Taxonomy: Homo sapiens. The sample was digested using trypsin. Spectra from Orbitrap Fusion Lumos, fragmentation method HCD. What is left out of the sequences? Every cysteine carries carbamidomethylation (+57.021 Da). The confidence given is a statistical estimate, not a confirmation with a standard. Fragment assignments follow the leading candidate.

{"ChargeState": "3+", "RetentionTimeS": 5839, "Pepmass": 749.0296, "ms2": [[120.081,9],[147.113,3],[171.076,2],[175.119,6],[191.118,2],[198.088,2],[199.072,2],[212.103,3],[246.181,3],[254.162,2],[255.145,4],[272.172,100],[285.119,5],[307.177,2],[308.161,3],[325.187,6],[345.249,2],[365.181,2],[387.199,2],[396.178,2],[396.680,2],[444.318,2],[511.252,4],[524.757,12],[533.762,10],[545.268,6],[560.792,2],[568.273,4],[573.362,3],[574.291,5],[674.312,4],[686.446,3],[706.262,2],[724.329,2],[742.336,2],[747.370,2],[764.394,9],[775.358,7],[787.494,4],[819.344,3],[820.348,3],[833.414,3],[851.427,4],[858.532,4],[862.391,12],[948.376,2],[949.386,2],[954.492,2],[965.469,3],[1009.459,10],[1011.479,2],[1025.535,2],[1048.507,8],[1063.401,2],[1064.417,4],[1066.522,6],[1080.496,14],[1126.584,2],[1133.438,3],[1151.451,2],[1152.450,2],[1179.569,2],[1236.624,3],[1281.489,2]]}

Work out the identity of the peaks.
y2: 272.172
y10: 1080.496
y8: 862.391
y9: 1009.459
b8: 764.394
immonium F: 120.081
b11-H2O: 1048.507
y7: 775.358
b11: 1066.522
y1: 175.119
y5: 545.268
b3: 325.187
b5: 511.252
b6: 568.273
y6: 674.312
y2-NH3: 255.145
b9: 851.427
b3-NH3: 308.161
b2: 212.103
b10: 965.469
b13: 1236.624
b9-H2O: 833.414
y11: 1179.569
b8-NH3: 747.370
y3: 387.199
b4-NH3: 365.181
b3-H2O: 307.177
y2-H2O: 254.162

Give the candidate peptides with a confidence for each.
1) NPLGEGPVSNTVAFSTESADPR - 99%

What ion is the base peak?
m/z 272.172: y2, the last 2 residues (PR), charge 1+.